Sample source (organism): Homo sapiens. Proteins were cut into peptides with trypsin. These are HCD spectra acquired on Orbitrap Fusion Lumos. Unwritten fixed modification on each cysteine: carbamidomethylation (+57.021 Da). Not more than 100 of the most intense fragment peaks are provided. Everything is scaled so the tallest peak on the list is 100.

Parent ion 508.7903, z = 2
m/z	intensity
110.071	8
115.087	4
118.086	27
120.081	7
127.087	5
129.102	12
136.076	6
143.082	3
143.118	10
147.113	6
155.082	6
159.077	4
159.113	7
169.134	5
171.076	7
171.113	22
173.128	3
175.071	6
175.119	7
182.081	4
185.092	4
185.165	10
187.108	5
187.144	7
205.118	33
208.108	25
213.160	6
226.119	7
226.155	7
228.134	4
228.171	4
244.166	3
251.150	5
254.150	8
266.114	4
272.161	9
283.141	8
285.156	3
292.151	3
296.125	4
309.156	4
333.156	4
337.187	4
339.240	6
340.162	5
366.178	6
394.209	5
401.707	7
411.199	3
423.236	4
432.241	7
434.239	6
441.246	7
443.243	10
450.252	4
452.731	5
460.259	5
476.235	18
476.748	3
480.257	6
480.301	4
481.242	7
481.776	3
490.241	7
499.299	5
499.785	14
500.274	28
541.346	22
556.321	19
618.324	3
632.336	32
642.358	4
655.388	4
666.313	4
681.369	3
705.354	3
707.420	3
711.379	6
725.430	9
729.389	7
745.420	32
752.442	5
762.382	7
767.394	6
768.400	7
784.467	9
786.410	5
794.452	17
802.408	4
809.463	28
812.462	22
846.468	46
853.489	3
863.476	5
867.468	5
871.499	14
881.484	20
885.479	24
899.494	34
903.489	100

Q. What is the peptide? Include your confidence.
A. LGTIRPSSSV
Confidence in the match: secure, 99%

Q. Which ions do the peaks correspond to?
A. [(118.086, "y(1)"), (205.118, "y(2)"), (292.151, "y(3)"), (476.235, "y(5)"), (632.336, "y(6)"), (745.420, "y(7)"), (846.468, "y(8)"), (903.489, "y(9)"), (171.113, "b(2)"), (272.161, "b(3)"), (541.346, "b(5)"), (725.430, "b(7)"), (812.462, "b(8)"), (899.494, "b(9)"), (450.252, "b(9)++"), (187.108, "y(2)-H2O"), (885.479, "y(9)-H2O"), (443.243, "y(9)-H2O++"), (254.150, "b(3)-H2O"), (707.420, "b(7)-H2O"), (794.452, "b(8)-H2O"), (881.484, "b(9)-H2O"), (441.246, "b(9)-H2O++"), (143.118, "a(2)"), (244.166, "a(3)"), (784.467, "a(8)"), (871.499, "a(9)"), (499.785, "p-H2O++"), (500.274, "p-NH3++"), (159.077, "GT internal"), (175.071, "SS internal"), (185.092, "PS internal")]

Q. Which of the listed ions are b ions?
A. b2, b3, b5, b7, b8 and b9.

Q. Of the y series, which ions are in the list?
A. y1, y2, y3, y5, y6, y7, y8 and y9.